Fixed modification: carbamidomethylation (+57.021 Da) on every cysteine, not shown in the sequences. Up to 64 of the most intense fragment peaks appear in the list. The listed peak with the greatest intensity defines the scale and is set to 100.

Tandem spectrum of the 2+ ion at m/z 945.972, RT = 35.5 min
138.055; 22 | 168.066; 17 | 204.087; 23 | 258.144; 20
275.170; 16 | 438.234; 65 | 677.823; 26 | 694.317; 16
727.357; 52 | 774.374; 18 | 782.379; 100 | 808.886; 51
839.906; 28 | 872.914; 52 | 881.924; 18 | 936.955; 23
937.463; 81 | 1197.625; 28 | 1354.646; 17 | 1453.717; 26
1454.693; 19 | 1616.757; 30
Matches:
1. VLDHNDIFRDEVYQK	99%
Mods: none
Calculated monoisotopic mass: 1889.9272 Da
Share of listed intensity explained: 84%
Backbone bonds with an ion: 8 of 14
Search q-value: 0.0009
Protein's organism: Frankia alni
Precursor neutral mass: 1889.929 Da
Assignments: {"y2-NH3": 258.144, "y2": 275.170, "y3": 438.234, "b11++": 677.823, "b6": 694.317, "b12++": 727.357, "y12++": 782.379, "b13++": 808.886, "y13++": 839.906, "b14++": 872.914, "precursor-H2O++": 936.955, "y7": 937.463, "y9": 1197.625, "b11": 1354.646, "b12": 1453.717, "b13": 1616.757}

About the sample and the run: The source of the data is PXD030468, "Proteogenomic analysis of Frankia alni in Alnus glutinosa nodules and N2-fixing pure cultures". Sample from Frankia alni. Experimental condition: strain: ACN14a. The digest was prepared with trypsin. The instrument was Q Exactive HF.